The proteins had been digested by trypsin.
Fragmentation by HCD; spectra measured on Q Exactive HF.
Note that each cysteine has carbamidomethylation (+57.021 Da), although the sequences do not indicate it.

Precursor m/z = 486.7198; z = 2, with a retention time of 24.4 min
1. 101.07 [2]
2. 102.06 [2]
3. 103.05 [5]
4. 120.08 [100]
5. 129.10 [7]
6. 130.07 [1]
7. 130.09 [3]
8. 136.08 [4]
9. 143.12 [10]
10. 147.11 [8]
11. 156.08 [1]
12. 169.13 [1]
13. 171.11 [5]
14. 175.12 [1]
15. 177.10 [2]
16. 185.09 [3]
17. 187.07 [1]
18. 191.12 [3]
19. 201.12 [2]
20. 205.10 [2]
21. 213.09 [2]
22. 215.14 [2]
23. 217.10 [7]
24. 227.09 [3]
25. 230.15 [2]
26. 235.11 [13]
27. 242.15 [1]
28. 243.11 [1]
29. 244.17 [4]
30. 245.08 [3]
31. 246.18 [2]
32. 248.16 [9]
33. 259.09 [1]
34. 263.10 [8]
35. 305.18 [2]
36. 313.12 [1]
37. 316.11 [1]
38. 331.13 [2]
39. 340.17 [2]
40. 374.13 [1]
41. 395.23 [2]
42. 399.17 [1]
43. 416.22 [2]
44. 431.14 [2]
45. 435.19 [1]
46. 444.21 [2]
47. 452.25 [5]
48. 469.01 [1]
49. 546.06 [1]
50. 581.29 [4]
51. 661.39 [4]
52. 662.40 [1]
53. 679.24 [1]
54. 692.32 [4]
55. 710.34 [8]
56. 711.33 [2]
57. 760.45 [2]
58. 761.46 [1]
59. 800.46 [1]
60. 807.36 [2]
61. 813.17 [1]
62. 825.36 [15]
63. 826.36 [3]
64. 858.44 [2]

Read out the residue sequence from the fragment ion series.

The 2+ precursor ion, m/z 486.7198, has neutral mass 971.425 Da.

y series | from C-terminus | start H2O + H+ (19.018):
y1 147.11: +128.09 = K
y2 248.16: +101.05 = T
y3 395.23: +147.07 = F
y4 452.25: +57.02 = G
y5 581.29: +129.04 = E
y6 710.34: +129.05 = E
y7 825.36: +115.02 = D
The last y ion falls 147.07 short of MH+, which corresponds to F

FDEEGFTK is the matched peptide, and its calculated mass is 971.424 Da.

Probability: 99%
Ions assigned:
| m/z | ion |
|---|---|
| 147.11 | y1 |
| 248.16 | y2 |
| 395.23 | y3 |
| 452.25 | y4 |
| 581.29 | y5 |
| 710.34 | y6 |
| 825.36 | y7 |
| 263.10 | b2 |
| 129.10 | y1-H2O |
| 130.09 | y1-NH3 |
| 230.15 | y2-H2O |
| 692.32 | y6-H2O |
| 807.36 | y7-H2O |
| 235.11 | a2 |
| 177.10 | internal GF-CO |
| 187.07 | internal EG |
| 205.10 | internal GF |
| 245.08 | internal DE |
| 316.11 | internal EEG |
| 431.14 | internal DEEG |
| 435.19 | internal EGFT |
| 102.06 | imm E |
| 120.08 | imm F |